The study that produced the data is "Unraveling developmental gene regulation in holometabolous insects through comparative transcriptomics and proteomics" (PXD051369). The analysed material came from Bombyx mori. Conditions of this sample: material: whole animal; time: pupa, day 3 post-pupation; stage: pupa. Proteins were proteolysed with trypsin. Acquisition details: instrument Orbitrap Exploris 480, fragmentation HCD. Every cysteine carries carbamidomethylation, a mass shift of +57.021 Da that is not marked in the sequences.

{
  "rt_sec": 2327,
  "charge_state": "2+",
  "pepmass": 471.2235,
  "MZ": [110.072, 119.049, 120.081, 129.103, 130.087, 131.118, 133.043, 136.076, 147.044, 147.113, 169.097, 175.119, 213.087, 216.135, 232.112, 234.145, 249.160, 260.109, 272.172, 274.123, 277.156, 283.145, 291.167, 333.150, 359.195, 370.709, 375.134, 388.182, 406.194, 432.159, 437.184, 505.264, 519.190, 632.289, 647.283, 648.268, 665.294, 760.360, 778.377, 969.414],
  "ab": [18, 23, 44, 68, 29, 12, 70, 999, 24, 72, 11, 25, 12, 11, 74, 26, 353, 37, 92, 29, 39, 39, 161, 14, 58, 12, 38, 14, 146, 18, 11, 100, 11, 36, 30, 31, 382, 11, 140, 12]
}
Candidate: YLCVDGSK
Certainty: 99%
Modified residues: only the fixed ones
Formula: C40H64N10O14S
Calculated mass: 940.4324 Da
Error: +0.0 ppm
Intensity explained: 87%
Bonds covered: 7 of 7
Protein: Transferrin (692564, O97158)
Taxon: Bombyx mori
Measured neutral mass: 940.432 Da
Order not fixed by the main ion series: none
Explained peaks: 147.113 is y1, 234.145 is y2, 291.167 is y3, 406.194 is y4, 505.264 is y5, 665.294 is y6, 333.150 is y6 2+, 778.377 is y7, 277.156 is b2, 437.184 is b3, 129.103 is y1-H2O, 130.087 is y1-NH3, 216.135 is y2-H2O, 388.182 is y4-H2O, 647.283 is y6-H2O, 648.268 is y6-NH3, 760.360 is y7-H2O, 249.160 is a2, 232.112 is int. CV-CO, 260.109 is int. CV, 274.123 is int. LC, 375.134 is int. CVD, 432.159 is int. CVDG, 133.043 is imm. C(cam), 136.076 is imm. Y